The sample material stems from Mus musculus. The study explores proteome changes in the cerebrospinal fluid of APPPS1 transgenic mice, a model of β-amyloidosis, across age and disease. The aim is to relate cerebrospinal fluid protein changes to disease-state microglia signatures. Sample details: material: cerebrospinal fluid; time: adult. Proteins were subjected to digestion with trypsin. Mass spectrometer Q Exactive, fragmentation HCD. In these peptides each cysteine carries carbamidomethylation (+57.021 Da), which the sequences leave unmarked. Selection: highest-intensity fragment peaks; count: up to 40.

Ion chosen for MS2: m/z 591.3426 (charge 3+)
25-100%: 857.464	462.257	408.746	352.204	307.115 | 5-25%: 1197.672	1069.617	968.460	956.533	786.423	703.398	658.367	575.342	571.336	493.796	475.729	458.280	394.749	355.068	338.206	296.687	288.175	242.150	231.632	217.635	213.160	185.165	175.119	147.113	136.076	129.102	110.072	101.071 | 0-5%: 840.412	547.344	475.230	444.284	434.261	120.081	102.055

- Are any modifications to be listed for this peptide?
  None.

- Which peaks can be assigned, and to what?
  175.119 is y1; 571.336 is y4; 658.367 is y5; 786.423 is y6; 857.464 is y7; 956.533 is y8; 1069.617 is y9; 1197.672 is y10; 462.257 is b4; 231.632 is b4++; 575.342 is b5; 288.175 is b5++; 703.398 is b6; 352.204 is b6++; 408.746 is b7++; 458.280 is b8++; 493.796 is b9++; 434.261 is a4; 547.344 is a5; 185.165 is internal LV-CO; 213.160 is internal LV; 242.150 is internal IQ; 101.071 is Imm-Q; 110.072 is Imm-H

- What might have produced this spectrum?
  RAPHIQLVAQSPWLR - 0.99

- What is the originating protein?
  Complement C4-B (C4b, P01029), residues 102 to 116; number of other genes with the same peptide: 6.

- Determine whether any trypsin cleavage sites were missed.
  missed=1; after R1.

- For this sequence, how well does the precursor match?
  With a calculated m/z of 591.3408, the error comes to +3.1 ppm.

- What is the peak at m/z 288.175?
  m/z 288.175 represents b5++, namely the first 5 residues (RAPHI), charge 2+.